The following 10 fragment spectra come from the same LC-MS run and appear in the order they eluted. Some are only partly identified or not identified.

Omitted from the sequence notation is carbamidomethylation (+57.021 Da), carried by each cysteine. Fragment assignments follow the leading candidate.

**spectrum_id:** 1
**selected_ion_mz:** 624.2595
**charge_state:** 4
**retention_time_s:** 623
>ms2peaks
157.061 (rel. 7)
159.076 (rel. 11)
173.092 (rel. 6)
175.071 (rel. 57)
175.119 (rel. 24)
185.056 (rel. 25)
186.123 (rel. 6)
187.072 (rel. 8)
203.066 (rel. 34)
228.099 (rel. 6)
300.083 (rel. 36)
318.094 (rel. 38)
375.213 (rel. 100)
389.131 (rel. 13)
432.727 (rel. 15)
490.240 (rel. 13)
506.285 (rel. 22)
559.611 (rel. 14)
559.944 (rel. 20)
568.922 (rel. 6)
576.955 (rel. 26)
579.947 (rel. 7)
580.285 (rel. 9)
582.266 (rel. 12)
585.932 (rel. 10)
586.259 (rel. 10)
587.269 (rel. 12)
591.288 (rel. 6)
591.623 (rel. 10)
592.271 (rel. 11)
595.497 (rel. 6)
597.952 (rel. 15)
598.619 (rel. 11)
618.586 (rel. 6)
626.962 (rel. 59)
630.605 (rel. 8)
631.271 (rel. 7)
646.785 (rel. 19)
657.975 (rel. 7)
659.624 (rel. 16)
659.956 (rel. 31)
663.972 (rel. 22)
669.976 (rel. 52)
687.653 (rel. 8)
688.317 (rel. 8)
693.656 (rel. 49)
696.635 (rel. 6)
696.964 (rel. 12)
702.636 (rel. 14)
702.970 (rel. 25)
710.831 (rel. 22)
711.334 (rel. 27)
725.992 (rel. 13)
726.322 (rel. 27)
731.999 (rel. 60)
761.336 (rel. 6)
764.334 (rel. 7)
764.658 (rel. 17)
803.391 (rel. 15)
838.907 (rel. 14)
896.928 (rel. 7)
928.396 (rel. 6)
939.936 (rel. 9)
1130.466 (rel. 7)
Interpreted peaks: 175.119: y1 +R, 506.285: y4 +PPH, 375.213: y6^2 +SR, 432.727: y7^2 +D, 490.240: y8^2 +D, 592.271: y15^3, 630.605: y16^3 +D, 659.624: y17^3 +S, 702.636: y18^3 +E, 726.322: y19^3 +A, 764.658: y20^3 +D, 203.066: b2 +DS, 318.094: b3 +D, 389.131: b4 +A, 582.266: y10-H3PO4^2, 646.785: y11-H3PO4^2, 710.831: y12-H3PO4^2, 803.391: y14-H3PO4^2, 838.907: y15-H3PO4^2, 939.936: y17-H3PO4^2, 185.056: b2-H2O, 300.083: b3-H2O, 175.071: a2, 159.076: DA-CO internal, 186.123: GK internal, 187.072: DA internal, 659.956: y17^3 13C, 702.970: y18^3 13C, 711.334: y12-H3PO4^2 13C
Best match: DSDAESDAGKKES[+79.9663]DDDSRPPHR - 99%
Intensity explained: 56% | Precursor neutral mass: 2493.009 Da

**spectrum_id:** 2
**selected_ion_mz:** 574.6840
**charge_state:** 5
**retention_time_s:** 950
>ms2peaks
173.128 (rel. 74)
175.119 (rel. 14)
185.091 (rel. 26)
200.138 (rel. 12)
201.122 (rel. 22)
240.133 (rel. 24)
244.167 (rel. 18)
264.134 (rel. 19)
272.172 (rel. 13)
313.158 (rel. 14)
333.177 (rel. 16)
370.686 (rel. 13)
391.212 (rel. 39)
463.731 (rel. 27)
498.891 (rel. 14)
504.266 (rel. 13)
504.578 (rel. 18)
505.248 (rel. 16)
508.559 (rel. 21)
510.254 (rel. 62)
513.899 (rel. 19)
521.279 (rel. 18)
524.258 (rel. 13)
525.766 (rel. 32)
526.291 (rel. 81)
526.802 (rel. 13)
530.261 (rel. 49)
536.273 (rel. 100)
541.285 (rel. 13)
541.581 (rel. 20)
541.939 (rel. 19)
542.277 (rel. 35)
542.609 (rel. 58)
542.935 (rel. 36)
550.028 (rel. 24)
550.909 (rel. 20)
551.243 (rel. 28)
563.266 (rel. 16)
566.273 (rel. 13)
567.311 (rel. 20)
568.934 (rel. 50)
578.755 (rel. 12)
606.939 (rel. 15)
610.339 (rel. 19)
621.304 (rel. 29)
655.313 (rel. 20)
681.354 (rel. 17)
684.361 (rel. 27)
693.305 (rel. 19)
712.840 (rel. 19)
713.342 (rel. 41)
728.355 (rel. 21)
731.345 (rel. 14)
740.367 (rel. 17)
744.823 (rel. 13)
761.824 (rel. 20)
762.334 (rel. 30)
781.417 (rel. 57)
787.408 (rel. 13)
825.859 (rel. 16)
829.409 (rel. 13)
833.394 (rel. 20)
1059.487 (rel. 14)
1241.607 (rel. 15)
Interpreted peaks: 684.361: y7, 781.417: y8 +P, 391.212: y8^2, 526.291: y11^2 +AAK, 610.339: y13^2 +PA, 1059.487: b9, 693.305: b13^2, 761.824: b14^2 +H, 825.859: b15^2 +Q, 550.909: b15^3, 606.939: b17^3 +PA, 313.158: b3-H3PO4, 578.755: b10-H2O^2, 712.840: b14-H3PO4^2, 240.133: PAA internal, 551.243: b15^3 13C
Best match: RSS[+79.9663]PSNRPPDGPGHQPAAAKPPSPAQGK - 65%; alternatively RS[+79.9663]SPSNRPPDGPGHQPAAAKPPSPAQGK - 15%; alternatively RSSPS[+79.9663]NRPPDGPGHQPAAAKPPSPAQGK - 5%
Localization is not certain.
Precursor neutral mass: 2868.384 Da

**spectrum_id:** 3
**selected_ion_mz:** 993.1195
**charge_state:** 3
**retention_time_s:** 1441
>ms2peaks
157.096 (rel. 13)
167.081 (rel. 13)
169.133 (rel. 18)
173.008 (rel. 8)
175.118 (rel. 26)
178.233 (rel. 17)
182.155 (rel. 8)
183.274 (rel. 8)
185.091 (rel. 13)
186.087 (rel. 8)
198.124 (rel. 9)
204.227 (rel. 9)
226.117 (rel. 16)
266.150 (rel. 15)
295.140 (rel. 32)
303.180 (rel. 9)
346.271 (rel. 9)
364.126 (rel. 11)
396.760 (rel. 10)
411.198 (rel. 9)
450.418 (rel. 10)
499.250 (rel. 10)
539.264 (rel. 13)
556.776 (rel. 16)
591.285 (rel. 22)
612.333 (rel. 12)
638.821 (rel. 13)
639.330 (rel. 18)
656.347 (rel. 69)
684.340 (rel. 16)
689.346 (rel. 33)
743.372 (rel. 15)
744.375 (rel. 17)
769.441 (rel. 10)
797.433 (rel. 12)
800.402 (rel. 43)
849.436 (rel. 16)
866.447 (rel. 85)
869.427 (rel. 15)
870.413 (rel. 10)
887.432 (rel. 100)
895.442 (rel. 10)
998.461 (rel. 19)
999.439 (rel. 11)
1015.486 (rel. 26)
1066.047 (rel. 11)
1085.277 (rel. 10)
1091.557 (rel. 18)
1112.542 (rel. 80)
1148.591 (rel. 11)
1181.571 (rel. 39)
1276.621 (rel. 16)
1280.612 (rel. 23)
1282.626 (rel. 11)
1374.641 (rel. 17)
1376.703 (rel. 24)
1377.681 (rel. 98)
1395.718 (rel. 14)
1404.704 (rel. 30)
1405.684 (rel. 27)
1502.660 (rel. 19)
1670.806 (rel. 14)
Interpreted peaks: 175.118: y1 +R, 303.180: y2 +Q, 656.347: y5 +PQQ, 743.372: y6 +S, 800.402: y7 +G, 887.432: y8 +S, 1015.486: y9 +Q, 1112.542: y10 +P, 556.776: y10^2, 185.091: b2 +SP, 684.340: b6, 797.433: b7 +L, 1502.660: b13, 639.330: y5-NH3, 869.427: y8-H2O, 870.413: y8-NH3, 998.461: y9-NH3, 499.250: y9-H2O^2, 1181.571: y11-H3PO4, 591.285: y11-H3PO4^2, 1280.612: y12-H3PO4, 1377.681: y13-H3PO4, 689.346: y13-H3PO4^2, 167.081: b2-H2O, 866.447: b8-H3PO4, 1091.557: b10-H3PO4, 1148.591: b11-H3PO4, 1276.621: b12-H3PO4, 638.821: b12-H3PO4^2, 1404.704: b13-H3PO4, 157.096: a2, 186.087: QG internal, 198.124: PQ-CO internal, 226.117: PQ internal, 364.126: PVS[+79.9663] internal, 411.198: PQGQ internal
Best match: SPSQQRLS[+79.9663]PQGQQPVS[+79.9663]PQSGSPQQQR - 95%
Intensity explained: 73% | Precursor neutral mass: 2976.337 Da

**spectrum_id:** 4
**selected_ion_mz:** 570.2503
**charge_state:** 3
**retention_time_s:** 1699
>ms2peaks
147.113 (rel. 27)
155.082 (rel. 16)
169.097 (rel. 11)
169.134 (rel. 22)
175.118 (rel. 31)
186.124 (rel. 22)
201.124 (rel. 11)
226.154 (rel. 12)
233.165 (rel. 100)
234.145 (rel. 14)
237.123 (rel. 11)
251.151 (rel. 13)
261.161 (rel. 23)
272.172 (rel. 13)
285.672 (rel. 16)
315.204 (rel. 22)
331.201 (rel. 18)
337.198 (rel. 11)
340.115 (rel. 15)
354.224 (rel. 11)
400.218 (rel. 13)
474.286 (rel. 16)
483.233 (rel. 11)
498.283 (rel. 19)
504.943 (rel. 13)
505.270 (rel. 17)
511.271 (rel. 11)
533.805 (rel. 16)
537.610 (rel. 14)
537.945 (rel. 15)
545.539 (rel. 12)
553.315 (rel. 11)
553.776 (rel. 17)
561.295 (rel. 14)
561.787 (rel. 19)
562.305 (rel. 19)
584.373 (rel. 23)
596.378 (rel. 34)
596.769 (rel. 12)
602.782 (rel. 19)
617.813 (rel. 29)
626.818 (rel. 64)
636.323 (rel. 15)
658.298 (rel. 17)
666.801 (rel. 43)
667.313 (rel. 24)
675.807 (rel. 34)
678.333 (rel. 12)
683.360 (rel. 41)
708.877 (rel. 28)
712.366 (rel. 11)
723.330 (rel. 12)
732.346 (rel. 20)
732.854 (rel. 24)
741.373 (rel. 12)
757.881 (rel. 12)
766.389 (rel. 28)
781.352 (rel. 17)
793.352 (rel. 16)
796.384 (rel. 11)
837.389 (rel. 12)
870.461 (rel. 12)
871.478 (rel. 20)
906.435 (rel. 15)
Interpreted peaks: 147.113: y1 +K, 234.145: y2 +S, 331.201: y3 +P, 781.352: y7, 261.161: b2 +FL, 400.218: y4-H3PO4, 675.807: y12-H3PO4^2, 732.346: y13-H3PO4^2, 233.165: a2
Best match: FLEQSRS[+79.9663]PSVS[+79.9663]PSK - 70%; alternatively FLEQS[+79.9663]RSPSVS[+79.9663]PSK - 15%; alternatively FLEQSRSPS[+79.9663]VS[+79.9663]PSK - 5%
Localization is not certain.
Precursor neutral mass: 1707.729 Da

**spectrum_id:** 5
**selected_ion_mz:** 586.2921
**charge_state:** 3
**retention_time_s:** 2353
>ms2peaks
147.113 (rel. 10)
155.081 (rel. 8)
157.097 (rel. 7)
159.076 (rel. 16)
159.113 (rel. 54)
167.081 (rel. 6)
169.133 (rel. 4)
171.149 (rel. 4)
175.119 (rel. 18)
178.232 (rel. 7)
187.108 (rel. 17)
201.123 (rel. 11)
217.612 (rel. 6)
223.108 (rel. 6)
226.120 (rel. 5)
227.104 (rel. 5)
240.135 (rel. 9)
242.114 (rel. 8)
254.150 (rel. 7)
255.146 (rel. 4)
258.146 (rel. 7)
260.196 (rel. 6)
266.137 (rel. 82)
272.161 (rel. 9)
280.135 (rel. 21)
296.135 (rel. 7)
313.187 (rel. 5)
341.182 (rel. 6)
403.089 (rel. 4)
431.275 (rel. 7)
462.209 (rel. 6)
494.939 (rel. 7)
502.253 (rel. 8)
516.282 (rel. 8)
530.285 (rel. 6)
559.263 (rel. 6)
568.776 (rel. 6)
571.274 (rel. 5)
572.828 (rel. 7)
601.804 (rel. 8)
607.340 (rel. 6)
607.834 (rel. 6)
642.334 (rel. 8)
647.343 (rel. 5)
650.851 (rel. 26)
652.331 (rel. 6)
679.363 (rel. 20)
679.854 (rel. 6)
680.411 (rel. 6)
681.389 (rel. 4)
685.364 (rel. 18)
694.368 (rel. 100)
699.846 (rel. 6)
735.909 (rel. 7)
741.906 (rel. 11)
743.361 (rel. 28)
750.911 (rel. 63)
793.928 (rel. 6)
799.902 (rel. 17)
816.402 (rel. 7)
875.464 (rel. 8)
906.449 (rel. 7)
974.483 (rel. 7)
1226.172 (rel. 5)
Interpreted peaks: 175.119: y1 +R, 431.275: y4 +AGK, 647.343: y6 +SE, 875.464: y8 +DL, 516.282: y9^2 +R, 572.828: y10^2 +L, 699.846: y12^2 +SS[+79.9663], 743.361: y13^2 +S, 799.902: y14^2 +L, 159.076: b2 +SA, 272.161: b3 +L, 607.340: y11-H3PO4^2, 650.851: y12-H3PO4^2, 694.368: y13-H3PO4^2, 750.911: y14-H3PO4^2, 254.150: b3-H2O, 341.182: b4-H2O, 201.123: LS internal
Best match: SALSSS[+79.9663]LRDLSEAGKR - 95%
Intensity explained: 42% | Precursor neutral mass: 1755.854 Da

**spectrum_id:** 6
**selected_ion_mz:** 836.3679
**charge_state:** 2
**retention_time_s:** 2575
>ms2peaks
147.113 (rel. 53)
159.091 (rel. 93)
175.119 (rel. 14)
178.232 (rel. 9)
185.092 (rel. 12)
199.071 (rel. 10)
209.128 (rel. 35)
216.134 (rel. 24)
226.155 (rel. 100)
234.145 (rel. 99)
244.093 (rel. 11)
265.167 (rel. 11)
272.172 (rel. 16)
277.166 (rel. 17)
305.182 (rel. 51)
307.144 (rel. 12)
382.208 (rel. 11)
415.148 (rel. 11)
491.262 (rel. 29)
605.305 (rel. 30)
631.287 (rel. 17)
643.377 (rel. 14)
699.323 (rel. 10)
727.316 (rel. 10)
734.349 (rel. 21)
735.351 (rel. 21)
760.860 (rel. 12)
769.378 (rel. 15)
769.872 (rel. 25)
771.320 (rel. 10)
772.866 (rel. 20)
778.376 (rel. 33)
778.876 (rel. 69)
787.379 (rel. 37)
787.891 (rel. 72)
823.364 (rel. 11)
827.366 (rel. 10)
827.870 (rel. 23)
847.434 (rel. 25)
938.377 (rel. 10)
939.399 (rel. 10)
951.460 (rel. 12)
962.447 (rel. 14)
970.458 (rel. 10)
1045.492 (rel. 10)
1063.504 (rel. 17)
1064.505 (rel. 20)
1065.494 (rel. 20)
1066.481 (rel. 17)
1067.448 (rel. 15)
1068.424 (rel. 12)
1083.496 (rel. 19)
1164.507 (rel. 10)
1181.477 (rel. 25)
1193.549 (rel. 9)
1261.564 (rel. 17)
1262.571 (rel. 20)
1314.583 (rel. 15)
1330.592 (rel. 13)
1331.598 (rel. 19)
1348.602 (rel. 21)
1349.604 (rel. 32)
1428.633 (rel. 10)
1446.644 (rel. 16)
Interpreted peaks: 147.113: y1 +K, 234.145: y2 +S, 305.182: y3 +A, 491.262: y4 +W, 605.305: y5 +N, 734.349: y6 +E, 847.434: y7 +I, 962.447: y8 +D, 1063.504: y9 +T, 226.155: b2 +KP, 938.377: b8, 1181.477: b10 +EN, 216.134: y2-H2O, 1045.492: y9-H2O, 1261.564: y11-H3PO4, 631.287: y11-H3PO4^2, 1348.602: y12-H3PO4, 209.128: b2-NH3, 382.208: b4-H3PO4, 727.316: b7-H3PO4, 1083.496: b10-H3PO4, 787.379: p-H3PO4^2, 827.366: p-H2O^2, 185.092: PS internal, 244.093: EN internal, 159.091: W immonium, 1064.505: y9 13C, 1262.571: y11-H3PO4 13C, 1349.604: y12-H3PO4 13C
Best match: KPSS[+79.9663]ETDIENWASK - 60%; alternatively KPS[+79.9663]SETDIENWASK - 30%; alternatively KPSSET[+79.9663]DIENWASK - 5%
Localization is not certain.
Precursor neutral mass: 1670.721 Da

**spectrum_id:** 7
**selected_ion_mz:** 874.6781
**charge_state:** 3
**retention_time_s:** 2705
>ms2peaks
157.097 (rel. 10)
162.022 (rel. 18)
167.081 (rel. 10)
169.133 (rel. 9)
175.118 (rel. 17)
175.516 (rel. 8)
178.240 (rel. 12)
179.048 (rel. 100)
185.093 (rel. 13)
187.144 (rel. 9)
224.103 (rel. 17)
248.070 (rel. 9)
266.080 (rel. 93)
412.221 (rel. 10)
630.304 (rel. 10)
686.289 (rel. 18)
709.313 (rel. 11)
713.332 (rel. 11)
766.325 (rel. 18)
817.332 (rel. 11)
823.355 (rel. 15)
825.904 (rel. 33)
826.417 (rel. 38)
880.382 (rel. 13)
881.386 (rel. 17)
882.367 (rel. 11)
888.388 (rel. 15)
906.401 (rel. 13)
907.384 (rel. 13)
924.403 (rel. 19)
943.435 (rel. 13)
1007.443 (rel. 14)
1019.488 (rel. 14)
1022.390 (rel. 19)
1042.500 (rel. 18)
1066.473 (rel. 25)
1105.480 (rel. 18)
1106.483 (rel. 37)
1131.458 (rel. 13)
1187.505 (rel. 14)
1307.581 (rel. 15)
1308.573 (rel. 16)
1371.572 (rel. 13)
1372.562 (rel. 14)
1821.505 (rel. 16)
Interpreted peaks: no assignments
Best match: not identified
Precursor neutral mass: 2621.012 Da

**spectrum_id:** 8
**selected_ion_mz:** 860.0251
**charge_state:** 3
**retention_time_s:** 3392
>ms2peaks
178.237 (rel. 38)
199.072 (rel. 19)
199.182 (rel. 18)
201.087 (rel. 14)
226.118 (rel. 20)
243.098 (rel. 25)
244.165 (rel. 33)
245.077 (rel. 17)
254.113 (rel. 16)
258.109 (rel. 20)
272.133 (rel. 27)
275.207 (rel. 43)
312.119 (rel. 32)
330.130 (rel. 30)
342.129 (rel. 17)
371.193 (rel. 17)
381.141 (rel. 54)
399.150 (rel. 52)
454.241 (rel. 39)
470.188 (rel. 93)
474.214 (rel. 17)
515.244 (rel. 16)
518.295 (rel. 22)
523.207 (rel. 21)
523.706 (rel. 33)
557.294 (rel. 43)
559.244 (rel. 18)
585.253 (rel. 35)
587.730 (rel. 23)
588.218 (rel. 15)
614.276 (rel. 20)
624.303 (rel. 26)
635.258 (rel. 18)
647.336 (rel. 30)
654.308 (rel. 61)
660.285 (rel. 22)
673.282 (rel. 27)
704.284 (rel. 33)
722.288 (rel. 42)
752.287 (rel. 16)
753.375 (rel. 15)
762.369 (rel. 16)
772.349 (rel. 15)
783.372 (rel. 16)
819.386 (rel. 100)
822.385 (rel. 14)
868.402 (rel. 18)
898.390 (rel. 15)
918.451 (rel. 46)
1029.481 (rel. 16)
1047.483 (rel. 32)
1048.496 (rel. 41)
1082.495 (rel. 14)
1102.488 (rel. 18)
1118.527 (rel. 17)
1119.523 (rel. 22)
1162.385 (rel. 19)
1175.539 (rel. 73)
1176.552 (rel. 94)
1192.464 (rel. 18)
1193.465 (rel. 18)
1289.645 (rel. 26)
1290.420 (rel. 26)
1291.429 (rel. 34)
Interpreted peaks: 275.207: y2 +KK, 518.295: y5 +AGD, 647.336: y6 +E, 762.369: y7 +D, 819.386: y8 +G, 918.451: y9 +V, 1047.483: y10 +E, 1118.527: y11 +A, 1175.539: y12 +G, 272.133: b2 +RD, 1290.420: b10, 1029.481: y10-H2O, 515.244: y10-H2O^2, 822.385: y16-H2O^2, 454.241: b4-H3PO4, 635.258: b5-H2O, 722.288: b6-H3PO4, 1192.464: b10-H3PO4, 258.109: GAE internal, 342.129: PED internal, 371.193: ELGA internal, 1119.523: y11 13C, 1176.552: y12 13C, 1193.465: b10-H3PO4 13C, 1291.429: b10 13C
Best match: RDS[+79.9663]LTS[+79.9663]PEDELGAEVGDEAGDKK - 65%; alternatively RDS[+79.9663]LT[+79.9663]SPEDELGAEVGDEAGDKK - 30%
Localization is not certain.
Precursor neutral mass: 2577.053 Da

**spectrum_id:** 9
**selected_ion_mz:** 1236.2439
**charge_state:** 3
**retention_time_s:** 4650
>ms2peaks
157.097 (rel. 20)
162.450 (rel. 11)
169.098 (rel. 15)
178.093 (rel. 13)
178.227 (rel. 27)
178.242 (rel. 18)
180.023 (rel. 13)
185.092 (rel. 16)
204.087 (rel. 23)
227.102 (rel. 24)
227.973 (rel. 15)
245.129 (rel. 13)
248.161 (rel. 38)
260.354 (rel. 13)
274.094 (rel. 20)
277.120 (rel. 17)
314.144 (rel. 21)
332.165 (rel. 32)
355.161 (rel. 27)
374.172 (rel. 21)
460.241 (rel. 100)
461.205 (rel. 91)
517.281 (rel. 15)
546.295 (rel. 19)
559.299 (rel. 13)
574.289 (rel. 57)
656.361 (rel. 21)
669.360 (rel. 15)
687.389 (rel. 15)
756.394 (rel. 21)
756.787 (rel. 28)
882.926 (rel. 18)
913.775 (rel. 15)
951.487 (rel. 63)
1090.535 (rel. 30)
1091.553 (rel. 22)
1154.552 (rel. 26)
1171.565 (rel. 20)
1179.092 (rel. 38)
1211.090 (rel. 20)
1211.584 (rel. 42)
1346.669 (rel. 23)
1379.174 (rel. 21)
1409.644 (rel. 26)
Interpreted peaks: 248.161: y2 +TK, 460.241: y4 +PD, 656.361: y6 +PV, 1211.090: y23^2, 185.092: b2 +SP, 332.165: b3 +F, 461.205: b4 +E, 574.289: b5 +I, 1179.092: y23-CH4SO^2, 669.360: b6-H2O, 756.394: b7-H3PO4, 157.097: a2, 546.295: a5, 169.098: PA internal, 227.102: PE internal, 245.129: PF internal, 277.120: FE internal, 374.172: PFE internal, 1211.584: y23^2 13C
Best match: SPFEIIS[+79.9663]PPAS[+79.9663]PPEM[+15.9949]TGQRVPSAPGQESPVPDTK - 80%
Precursor neutral mass: 3705.710 Da

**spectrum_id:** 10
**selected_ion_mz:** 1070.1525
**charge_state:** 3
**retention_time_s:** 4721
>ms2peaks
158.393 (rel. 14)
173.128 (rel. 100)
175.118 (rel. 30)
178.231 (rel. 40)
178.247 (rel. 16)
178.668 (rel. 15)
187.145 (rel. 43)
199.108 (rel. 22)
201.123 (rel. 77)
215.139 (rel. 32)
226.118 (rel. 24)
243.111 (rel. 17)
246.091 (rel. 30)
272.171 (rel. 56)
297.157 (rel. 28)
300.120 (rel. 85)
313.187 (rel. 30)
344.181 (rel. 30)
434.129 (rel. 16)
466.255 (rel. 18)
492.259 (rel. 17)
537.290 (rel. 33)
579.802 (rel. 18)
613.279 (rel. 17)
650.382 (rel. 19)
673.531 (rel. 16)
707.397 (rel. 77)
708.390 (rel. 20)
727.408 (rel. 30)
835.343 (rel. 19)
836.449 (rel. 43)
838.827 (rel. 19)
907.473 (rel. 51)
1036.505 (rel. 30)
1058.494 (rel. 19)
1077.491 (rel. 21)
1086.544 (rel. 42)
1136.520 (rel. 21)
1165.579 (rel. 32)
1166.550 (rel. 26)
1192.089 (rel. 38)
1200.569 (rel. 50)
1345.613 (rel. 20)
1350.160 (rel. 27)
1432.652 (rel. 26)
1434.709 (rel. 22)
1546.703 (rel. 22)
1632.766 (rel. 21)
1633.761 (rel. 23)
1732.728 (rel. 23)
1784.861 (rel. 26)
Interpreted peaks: 175.118: y1 +R, 272.171: y2 +P, 466.255: y4 +GH, 537.290: y5 +A, 650.382: y6 +L, 707.397: y7 +G, 836.449: y8 +E, 907.473: y9 +A, 1036.505: y10 +E, 1165.579: y11 +E, 201.123: b2 +SL, 173.128: a2, 313.187: PSK internal
Best match: SLLPS[+79.9663]DPMPSKNIS[+79.9663]LSSEEEAEGLAGHPR - 15%; alternatively SLLPS[+79.9663]DPMPSKNISLS[+79.9663]SEEEAEGLAGHPR - 10%; alternatively SLLPS[+79.9663]DPMPS[+79.9663]KNISLSSEEEAEGLAGHPR - 10%; alternatively SLLPSDPMPS[+79.9663]KNIS[+79.9663]LSSEEEAEGLAGHPR - 10%
Localization is not certain.
Precursor neutral mass: 3207.436 Da

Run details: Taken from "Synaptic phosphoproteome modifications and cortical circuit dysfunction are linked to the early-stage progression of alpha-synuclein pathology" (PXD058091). Origin (species): Mus musculus. Mice were injected in the cortex or striatum with mouse alpha-synuclein preformed fibrils (PFFs) or monomeric alpha-synuclein as control to model early synucleinopathy. Phosphoproteomics of sensorimotor cortex homogenates 3 months post-injection compares PFF- versus monomer-injected animals for each injection site. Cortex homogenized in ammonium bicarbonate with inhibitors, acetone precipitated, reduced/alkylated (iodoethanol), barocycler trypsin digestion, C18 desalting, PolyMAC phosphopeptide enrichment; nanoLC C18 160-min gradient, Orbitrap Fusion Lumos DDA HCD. The sample: strain: C57; material: sensorimotor cortex homogenate; treatment: monomeric alpha-synuclein (control); time: 3 months post-injection; extract: phosphopeptide enrichment (PolyMAC). Protease for the digest: trypsin. Measured on Orbitrap Fusion Lumos (HCD).